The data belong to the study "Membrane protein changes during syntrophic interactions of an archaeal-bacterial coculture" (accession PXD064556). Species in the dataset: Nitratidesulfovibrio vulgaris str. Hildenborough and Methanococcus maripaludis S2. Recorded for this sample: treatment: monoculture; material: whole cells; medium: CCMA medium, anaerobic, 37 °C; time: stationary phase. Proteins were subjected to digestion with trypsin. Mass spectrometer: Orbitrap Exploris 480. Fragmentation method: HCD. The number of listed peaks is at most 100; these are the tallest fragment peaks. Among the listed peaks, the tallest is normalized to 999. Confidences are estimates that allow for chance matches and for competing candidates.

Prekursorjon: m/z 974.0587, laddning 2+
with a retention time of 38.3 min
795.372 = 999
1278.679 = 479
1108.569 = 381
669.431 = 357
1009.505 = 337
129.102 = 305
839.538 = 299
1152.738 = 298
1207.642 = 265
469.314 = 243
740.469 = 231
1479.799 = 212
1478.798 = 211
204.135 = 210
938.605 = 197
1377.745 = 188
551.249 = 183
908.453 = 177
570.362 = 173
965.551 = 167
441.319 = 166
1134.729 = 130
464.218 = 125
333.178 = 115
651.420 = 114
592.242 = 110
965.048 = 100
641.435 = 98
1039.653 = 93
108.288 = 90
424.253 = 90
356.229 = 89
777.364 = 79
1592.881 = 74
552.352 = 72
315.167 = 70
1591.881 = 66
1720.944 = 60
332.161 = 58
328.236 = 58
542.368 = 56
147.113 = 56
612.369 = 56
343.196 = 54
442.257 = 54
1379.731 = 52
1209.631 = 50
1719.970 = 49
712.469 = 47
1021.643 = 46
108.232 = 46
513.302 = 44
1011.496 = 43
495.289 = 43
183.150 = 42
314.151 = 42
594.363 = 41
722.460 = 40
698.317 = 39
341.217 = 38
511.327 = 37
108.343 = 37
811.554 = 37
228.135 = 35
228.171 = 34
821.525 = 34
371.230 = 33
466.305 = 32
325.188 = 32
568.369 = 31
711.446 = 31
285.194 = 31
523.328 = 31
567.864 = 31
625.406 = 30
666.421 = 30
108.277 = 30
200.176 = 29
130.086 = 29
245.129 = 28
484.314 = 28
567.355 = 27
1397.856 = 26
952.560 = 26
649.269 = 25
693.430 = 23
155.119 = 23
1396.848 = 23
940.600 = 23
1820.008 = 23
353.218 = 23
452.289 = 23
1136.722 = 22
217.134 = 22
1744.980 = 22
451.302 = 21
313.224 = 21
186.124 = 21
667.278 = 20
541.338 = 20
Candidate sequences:
1. KVGALTVAVVTLPFSMEGK	confident
Mods: none | Elemental formula: C89H151N21O25S | Calculated monoisotopic mass: 1946.0911 Da | Explained intensity: 86% | Bonds covered: 17 of 18 | Protein: Cell division protein FtsZ (ftsZ, Q6LXB6) | Position in protein: 147-165 | Taxon: Methanococcus maripaludis | Stretches of unproven order: K1-V2
Peak annotations: {"y1-H2O": 129.102, "y1-NH3": 130.086, "y1": 147.113, "y2-H2O": 186.124, "a2": 200.176, "y2": 204.135, "PF-CO internal": 217.134, "VGA internal": 228.135, "b2": 228.171, "PF internal": 245.129, "b3": 285.194, "PFS-H2O internal": 314.151, "y3-H2O": 315.167, "a4": 328.236, "PFS internal": 332.161, "y3": 333.178, "VGAL internal": 341.217, "GALT internal": 343.196, "b4": 356.229, "TVAV internal": 371.230, "a5": 441.319, "b5-H2O": 451.302, "b5-NH3": 452.289, "y4": 464.218, "b5": 469.314, "b11-H2O²⁺": 511.327, "a6": 542.368, "y5": 551.249, "b6-H2O": 552.352, "b12-H2O²⁺": 567.864, "b12-H2O²⁺+i": 568.369, "b6": 570.362, "PFSME internal": 592.242, "a7": 641.435, "PFSMEG internal": 649.269, "b7-H2O": 651.420, "b7": 669.431, "y6": 698.317, "a8": 712.469, "b8-H2O": 722.460, "b8": 740.469, "y7-H2O": 777.364, "y7": 795.372, "b9-H2O": 821.525, "b9": 839.538, "y8": 908.453, "b10": 938.605, "precursor-H2O²⁺": 965.048, "precursor-H2O²⁺+i": 965.551, "y9": 1009.505, "b11-H2O": 1021.643, "b11": 1039.653, "y10": 1108.569, "b12-H2O": 1134.729, "b12": 1152.738, "y11": 1207.642, "y12": 1278.679, "y13": 1377.745, "b14": 1396.848, "b14+i": 1397.856, "y14": 1478.798, "y14+i": 1479.799, "y15": 1591.881, "y15+i": 1592.881}